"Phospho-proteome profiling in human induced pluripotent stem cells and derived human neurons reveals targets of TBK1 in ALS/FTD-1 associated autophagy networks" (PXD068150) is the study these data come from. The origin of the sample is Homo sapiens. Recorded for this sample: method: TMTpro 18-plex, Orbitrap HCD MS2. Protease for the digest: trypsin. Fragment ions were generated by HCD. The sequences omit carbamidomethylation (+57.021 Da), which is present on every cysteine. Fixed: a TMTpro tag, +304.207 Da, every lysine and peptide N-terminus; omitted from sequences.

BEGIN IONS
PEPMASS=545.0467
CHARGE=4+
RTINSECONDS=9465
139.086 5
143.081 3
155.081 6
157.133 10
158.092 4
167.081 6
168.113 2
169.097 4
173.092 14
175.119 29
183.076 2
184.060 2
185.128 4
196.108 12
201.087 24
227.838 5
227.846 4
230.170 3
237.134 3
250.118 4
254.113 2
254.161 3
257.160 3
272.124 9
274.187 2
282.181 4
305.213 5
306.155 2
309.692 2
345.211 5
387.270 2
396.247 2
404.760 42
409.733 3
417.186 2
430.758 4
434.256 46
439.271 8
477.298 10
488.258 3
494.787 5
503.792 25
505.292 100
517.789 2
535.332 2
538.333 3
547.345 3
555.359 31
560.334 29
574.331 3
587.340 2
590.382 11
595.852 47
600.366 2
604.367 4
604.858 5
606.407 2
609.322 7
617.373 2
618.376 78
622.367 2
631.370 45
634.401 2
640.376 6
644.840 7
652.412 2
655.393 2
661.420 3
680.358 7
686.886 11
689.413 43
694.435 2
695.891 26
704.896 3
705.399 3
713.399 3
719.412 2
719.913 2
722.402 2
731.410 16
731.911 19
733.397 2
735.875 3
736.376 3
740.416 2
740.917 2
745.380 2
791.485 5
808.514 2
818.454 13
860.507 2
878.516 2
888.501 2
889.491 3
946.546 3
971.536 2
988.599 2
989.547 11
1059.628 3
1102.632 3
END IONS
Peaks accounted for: y1 +R at 175.119; y2 +V at 274.187; y3 +L at 387.270; y5 +PA at 555.359; y7 +PR at 808.514; y7^2 at 404.760; y8^2 +S[Phospho] at 488.258; y10^2 +LE at 609.322; y11^2 +A at 644.840; y12^2 +A at 680.358; b1 +E at 434.256; b2 +A at 505.292; b3 +L at 618.376; b4 +A at 689.413; b5 +E at 818.454; b6 +A at 889.491; y1-17 at 158.092; y2-17 at 257.160; y5-17 at 538.333; y6-17 at 694.435; y7-17 at 791.485; y7-17^2 at 396.247; y8-98^2 at 439.271; y9-98^2 at 503.792; y10-98^2 at 560.334; y11-98^2 at 595.852; y12-98^2 at 631.370; y13-98^2 at 695.891; y13-18^2 at 735.875; y14-98^2 at 731.410; b3-18 at 600.366; a2 at 477.298; a3 at 590.382; a4 at 661.420; internal AA at 143.081; internal AL-28 at 157.133; internal PA at 169.097; internal AE-28 at 173.092; internal AE-18 at 183.076; internal AL at 185.128; internal AE at 201.087; internal AEA-18 at 254.113; internal PR at 254.161; internal AEA at 272.124; internal PAL at 282.181; internal PRPAL at 535.332; internal PRPALV at 634.401; tag ion at 305.213; y14-98^2 iso1 at 731.911; y13-18^2 iso1 at 736.376
Best hit: EALAEAALES[Phospho]PRPALVR - very high, 99%
Modifications: phosphorylation on S10; Chemical formula: C86[13C]7H159N24[15N]2O31P; Backbone bonds with an ion: 13 of 16; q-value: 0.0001; Source protein: Na(+)/H(+) exchange regulatory cofactor NHE-RF1 (NHERF1, O14745); Position in protein: 271-287; Protein's organism: Homo sapiens; Measured neutral mass: 2176.158 Da